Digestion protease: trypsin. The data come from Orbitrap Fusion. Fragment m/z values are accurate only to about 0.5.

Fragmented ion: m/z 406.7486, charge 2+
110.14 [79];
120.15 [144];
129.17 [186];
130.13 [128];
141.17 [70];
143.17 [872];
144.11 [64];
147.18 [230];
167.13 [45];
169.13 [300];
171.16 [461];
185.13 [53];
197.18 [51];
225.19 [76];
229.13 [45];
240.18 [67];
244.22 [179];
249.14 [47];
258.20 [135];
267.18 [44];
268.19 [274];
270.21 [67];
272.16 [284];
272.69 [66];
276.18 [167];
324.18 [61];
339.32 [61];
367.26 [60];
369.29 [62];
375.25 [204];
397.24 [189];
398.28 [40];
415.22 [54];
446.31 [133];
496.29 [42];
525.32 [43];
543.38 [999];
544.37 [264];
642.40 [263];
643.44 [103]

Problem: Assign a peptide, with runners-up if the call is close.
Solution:
1. GIVPAVEK, firm, 99%

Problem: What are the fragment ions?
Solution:
147.18 y1
276.18 y2
375.25 y3
446.31 y4
543.38 y5
272.16 y5^2
642.40 y6
171.16 b2
270.21 b3
367.26 b4
129.17 y1-H2O
258.20 y2-H2O
525.32 y5-H2O
143.17 a2
339.32 a4
544.37 y5 13C
643.44 y6 13C

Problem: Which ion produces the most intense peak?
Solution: The peak at m/z 543.38 belongs to y5, i.e. the last 5 residues (PAVEK), charge 1+.